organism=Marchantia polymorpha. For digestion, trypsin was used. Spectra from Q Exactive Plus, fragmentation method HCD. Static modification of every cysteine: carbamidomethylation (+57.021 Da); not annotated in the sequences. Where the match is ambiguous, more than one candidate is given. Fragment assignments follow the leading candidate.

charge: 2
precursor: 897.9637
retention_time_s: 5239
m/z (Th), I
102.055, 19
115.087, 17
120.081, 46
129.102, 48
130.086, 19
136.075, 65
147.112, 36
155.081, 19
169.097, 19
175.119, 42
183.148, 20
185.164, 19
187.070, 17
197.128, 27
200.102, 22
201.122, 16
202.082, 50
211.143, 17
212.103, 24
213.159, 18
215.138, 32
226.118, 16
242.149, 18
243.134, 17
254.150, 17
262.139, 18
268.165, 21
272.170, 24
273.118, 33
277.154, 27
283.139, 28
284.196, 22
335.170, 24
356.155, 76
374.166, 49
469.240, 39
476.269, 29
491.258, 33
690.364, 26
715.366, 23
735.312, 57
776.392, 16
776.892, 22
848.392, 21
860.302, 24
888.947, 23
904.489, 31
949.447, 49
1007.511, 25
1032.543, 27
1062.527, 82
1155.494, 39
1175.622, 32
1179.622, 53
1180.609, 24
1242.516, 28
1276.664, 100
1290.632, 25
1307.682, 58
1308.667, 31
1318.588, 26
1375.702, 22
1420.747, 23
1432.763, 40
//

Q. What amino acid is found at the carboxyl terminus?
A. K, lysine.

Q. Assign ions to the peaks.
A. 147.112 (y1), 262.139 (y2), 735.312 (y7), 848.392 (y8), 949.447 (y9), 1062.527 (y10), 1175.622 (y11), 1276.664 (y12), 1432.763 (y14), 200.102 (b3), 1375.702 (b14), 129.102 (y1-H2O), 130.086 (y1-NH3), 715.366 (b8-H2O), 115.087 (a2), 888.947 (precursor-H2O++), 102.055 (imm. E), 136.075 (imm. Y)

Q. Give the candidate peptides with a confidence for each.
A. AAGYGVTILTLGEEASDK
Confidence: high
Probably co-isolated: NSATIQFQTLDVTLDK (2+), giving 202.082 (b2), 273.118 (b3), 374.166 (b4), 476.269 (y4), 690.364 (y6), 1179.622 (y10), 1307.682 (y11)